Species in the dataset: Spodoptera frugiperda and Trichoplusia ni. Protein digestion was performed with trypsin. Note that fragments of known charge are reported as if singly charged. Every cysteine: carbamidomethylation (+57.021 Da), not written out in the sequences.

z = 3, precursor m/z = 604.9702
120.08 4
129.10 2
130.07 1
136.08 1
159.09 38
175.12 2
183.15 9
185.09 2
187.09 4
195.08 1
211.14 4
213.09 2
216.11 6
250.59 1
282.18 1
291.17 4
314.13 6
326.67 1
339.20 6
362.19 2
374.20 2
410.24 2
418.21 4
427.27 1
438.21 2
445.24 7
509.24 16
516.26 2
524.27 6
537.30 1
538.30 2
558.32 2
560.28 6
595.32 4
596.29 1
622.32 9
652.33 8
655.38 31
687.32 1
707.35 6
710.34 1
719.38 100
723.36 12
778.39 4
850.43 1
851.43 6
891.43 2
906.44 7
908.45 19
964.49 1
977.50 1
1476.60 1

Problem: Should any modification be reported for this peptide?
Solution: Yes. Present: oxidation on M14.

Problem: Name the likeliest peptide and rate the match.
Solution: DPTPIQAQGWPIAM[+15.9949]SGK - confident, 99%

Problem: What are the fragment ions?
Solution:
129.10,y1-H2O
159.09,imm. W
183.15,internal PI-CO
185.09,a2
195.08,b2-H2O
211.14,internal PI
213.09,b2
282.18,internal PIA
291.17,y3
314.13,b3
339.20,internal PIQ
374.20,y4-CH4SO
410.24,internal PIQA
445.24,y5-CH4SO
509.24,y5
524.27,b5
537.30,internal PTPIQ
558.32,y6-CH4SO
595.32,internal PIQAQG
622.32,y6
652.33,b6
655.38,y7-CH4SO
719.38,y7
723.36,b7
851.43,b8
908.45,b9